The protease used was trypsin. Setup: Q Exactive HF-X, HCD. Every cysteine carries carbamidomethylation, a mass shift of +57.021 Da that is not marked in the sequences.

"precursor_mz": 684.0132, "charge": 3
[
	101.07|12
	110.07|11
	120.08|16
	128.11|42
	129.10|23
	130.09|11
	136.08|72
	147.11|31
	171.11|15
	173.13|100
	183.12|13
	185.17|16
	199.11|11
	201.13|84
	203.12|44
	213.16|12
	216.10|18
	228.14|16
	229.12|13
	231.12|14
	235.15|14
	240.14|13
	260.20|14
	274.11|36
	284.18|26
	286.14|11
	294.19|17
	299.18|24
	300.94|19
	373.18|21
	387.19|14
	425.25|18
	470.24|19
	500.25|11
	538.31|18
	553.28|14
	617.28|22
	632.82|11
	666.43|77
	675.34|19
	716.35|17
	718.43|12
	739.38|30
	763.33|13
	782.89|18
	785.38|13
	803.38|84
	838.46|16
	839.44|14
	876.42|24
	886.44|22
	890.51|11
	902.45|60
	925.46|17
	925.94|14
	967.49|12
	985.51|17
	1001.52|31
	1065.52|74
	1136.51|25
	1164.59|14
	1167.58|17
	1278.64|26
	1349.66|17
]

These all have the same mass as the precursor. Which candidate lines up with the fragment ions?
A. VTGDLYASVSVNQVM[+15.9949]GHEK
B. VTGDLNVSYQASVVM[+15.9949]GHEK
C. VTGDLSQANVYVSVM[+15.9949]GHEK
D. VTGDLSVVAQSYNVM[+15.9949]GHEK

C, which is VTGDLSQANVYVSVM[+15.9949]GHEK.

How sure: confident
Peak identities: imm(Q) 101.07, imm(H) 110.07, y1-H2O 129.10, y1-NH3 130.09, imm(Y) 136.08, y1 147.11, a2 173.13, b2-H2O 183.12, b2 201.13, int SQ 216.10, int DL 229.12, b3-H2O 240.14, int TGD 274.11, int GDL 286.14, b4 373.18, int TGDL 387.19, y4 470.24, y5-CH4SO 553.28, y5 617.28, y12 2+ 675.34, y6 716.35, y13 2+ 739.38, y14 2+ 782.89, y7-H2O 785.38, y7 803.38, y8-CH4SO 838.46, y15 2+ 839.44, b9 886.44, y8 902.45, y17 2+ 925.46, b10 985.51, y9-CH4SO 1001.52, y9 1065.52, y10 1164.59, y11 1278.64, y12 1349.66